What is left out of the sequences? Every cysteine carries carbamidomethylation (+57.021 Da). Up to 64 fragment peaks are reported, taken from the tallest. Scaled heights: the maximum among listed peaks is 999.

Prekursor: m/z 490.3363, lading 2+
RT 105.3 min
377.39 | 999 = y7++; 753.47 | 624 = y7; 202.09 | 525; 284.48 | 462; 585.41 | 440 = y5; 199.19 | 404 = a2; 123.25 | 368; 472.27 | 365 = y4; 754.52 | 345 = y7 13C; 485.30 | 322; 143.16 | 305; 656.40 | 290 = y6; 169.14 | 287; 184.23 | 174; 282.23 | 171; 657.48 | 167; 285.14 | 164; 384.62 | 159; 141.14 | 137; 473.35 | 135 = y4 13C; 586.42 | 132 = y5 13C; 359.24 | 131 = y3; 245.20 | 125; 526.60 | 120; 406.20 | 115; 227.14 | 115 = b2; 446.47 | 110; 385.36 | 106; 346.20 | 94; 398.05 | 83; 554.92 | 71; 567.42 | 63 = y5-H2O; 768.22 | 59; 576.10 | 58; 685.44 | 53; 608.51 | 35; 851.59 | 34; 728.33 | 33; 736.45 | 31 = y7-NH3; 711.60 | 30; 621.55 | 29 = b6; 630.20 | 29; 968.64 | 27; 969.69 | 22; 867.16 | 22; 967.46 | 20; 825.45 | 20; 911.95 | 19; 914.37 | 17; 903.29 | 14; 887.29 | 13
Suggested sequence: LLPALLLAR, probability 98%
Modified residues: none | Calculated mass: 978.6590 Da | Precursor error: -1.0 ppm | Bond coverage: 5 of 8 | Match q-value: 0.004 | Source protein: Equilibrative nucleoside transporter 1 (slc29a1b, A0ACD6B7M7) | Position in protein: 340-348 | Taxon: Danio rerio | Stretches of unproven order: L7-R9

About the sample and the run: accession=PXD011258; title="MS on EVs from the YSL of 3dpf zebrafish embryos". The sample was prepared from Danio rerio. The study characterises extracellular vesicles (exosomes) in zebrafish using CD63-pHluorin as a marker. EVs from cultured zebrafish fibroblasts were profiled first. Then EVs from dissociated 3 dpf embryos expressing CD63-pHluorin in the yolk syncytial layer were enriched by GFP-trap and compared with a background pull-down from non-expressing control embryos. Embryos dissociated with collagenase I; exosomes isolated from supernatant by ultracentrifugation; GFP-trap enrichment; nanoLC C18 100 min gradient on Orbitrap Fusion, HCD with ion trap MS2. Sample details: material: extracellular vesicles. Digested with trypsin. Setup: LTQ Orbitrap, HCD. Expect fragment mass errors of up to 0.5 m/z.